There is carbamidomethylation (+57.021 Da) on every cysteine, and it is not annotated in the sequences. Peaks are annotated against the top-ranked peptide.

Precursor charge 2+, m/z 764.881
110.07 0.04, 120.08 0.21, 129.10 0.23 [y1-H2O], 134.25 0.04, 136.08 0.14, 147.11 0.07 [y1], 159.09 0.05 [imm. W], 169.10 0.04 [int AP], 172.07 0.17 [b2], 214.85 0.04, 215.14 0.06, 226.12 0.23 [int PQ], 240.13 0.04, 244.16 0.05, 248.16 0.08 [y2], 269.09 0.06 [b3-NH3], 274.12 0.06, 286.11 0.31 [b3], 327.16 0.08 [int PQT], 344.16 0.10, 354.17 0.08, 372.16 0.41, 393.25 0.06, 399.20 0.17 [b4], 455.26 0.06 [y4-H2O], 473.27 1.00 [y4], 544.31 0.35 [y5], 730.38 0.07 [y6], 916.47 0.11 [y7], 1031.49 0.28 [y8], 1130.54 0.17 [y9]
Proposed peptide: NGNLVDWWAPQTK
Certainty: 0.99
Alternatives: none close
Bonds covered: 10 of 12
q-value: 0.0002
Residues whose order the peaks leave open: N1-G2, P10-Q11

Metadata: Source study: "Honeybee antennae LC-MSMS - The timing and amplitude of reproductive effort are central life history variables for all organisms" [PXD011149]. Species: Apis mellifera. The protein sample was treated with trypsin for digestion. Run on Q Exactive.